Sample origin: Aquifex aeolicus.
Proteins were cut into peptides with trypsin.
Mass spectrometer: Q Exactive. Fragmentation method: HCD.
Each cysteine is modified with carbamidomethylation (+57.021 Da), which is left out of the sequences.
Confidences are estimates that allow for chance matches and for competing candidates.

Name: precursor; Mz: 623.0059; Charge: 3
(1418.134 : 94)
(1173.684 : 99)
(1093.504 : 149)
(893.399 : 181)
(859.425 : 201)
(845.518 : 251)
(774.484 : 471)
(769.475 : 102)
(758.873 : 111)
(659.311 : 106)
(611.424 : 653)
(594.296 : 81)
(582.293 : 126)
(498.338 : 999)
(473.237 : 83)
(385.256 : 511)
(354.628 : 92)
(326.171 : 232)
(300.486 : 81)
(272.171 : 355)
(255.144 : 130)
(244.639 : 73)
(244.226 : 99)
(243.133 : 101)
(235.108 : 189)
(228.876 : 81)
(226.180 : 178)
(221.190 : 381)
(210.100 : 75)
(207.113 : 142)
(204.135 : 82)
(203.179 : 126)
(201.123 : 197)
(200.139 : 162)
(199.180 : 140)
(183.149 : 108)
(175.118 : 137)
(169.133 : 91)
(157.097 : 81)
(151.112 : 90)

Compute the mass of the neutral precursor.
It comes to 1865.996 Da, via (m/z − 1.00728) × 3.

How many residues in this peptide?
Residue count: 16.

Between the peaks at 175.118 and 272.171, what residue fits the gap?
The two peaks differ by 97.053; this matches proline (P), residue mass 97.053.

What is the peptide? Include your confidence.
ISPLDFGEYAYLLIPR
Match confidence: almost certain

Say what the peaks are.
175.118 [y1 +R], 272.171 [y2 +P], 385.256 [y3 +I], 498.338 [y4 +L], 611.424 [y5 +L], 774.484 [y6 +Y], 845.518 [y7 +A], 201.123 [b2 +IS], 859.425 [b8], 1093.504 [b10 +YA], 255.144 [y2-NH3], 207.113 [int(YA-CO)], 235.108 [int(YA)], 326.171 [int(PLD)], 473.237 [int(PLDF)]

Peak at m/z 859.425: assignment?
The signal at m/z 859.425 is annotated b8: the first 8 residues (ISPLDFGE), charge 1+.